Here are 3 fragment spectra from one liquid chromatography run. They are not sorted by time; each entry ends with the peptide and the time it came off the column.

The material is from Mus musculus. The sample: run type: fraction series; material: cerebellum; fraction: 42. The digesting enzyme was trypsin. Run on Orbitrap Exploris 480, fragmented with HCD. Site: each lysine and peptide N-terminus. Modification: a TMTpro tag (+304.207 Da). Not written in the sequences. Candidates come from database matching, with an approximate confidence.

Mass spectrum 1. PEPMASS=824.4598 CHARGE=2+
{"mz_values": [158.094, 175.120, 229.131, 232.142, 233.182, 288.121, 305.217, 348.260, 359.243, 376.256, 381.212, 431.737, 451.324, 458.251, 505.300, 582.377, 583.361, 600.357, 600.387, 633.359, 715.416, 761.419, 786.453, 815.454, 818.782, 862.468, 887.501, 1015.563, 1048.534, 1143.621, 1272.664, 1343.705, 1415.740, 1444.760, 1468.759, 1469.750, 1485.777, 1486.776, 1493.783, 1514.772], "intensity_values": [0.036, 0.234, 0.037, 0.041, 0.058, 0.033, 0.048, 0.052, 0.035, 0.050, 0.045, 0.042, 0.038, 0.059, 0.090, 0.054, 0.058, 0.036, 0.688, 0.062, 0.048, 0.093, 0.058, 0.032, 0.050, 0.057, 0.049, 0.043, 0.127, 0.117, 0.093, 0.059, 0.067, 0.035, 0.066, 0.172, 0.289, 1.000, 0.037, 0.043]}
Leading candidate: AEQQTADQLLAR (prob. 0.99)
Fragment assignments:
175.12	y1
359.24	y3
600.39	y5
715.42	y6
786.45	y7
887.50	y8
1015.56	y9
1143.62	y10
1272.66	y11
376.26	b1
505.30	b2
633.36	b3
761.42	b4
862.47	b5
1048.53	b7
158.09	y1-NH3
229.13	y2-NH3
583.36	y5-NH3
348.26	a1
815.45	prec-H2O++
288.12	internal-TAD
305.22	whole tag
RT (min): 70.1

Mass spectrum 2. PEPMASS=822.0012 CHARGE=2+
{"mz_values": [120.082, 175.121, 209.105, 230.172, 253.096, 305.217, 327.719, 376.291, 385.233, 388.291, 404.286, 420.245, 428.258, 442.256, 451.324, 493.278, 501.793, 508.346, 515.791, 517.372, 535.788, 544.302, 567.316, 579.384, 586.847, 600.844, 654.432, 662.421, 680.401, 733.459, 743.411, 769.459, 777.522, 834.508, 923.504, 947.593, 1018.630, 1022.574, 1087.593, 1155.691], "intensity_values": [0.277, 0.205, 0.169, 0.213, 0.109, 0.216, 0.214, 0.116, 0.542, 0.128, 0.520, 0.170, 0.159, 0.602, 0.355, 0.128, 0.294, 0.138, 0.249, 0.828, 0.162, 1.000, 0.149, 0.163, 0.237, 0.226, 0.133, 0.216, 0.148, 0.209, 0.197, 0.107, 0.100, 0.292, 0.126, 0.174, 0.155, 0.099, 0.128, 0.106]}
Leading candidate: DFIWGVIGK (prob. 0.99)
Fragment assignments:
451.32	y1
508.35	y2
777.52	y5
420.25	b1
567.32	b2
680.40	b3
923.50	b5
1022.57	b6
120.08	immonium F
305.22	whole tag
RT (min): 92.0

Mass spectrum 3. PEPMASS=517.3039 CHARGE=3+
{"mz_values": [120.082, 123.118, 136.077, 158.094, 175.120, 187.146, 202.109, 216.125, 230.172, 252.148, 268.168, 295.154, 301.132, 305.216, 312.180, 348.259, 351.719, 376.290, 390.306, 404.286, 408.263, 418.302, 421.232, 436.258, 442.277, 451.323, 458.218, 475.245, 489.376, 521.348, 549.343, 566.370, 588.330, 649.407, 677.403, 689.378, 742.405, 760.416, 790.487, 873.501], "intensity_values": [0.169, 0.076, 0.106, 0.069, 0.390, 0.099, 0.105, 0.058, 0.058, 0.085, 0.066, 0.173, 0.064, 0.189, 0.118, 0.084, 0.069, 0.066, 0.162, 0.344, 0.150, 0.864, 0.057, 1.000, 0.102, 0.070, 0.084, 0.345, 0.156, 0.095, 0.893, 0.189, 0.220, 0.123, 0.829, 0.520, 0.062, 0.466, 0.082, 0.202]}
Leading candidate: MLQLATLYHR (prob. 0.99)
Fragment assignments:
175.12	y1
312.18	y2
475.25	y3
588.33	y4
689.38	y5
760.42	y6
873.50	y7
436.26	b1
549.34	b2
677.40	b3
790.49	b4
158.09	y1-NH3
295.15	y2-NH3
458.22	y3-NH3
742.41	y6-H2O
408.26	a1
521.35	a2
649.41	a3
301.13	internal-YH
136.08	immonium Y
305.22	whole tag
RT (min): 90.3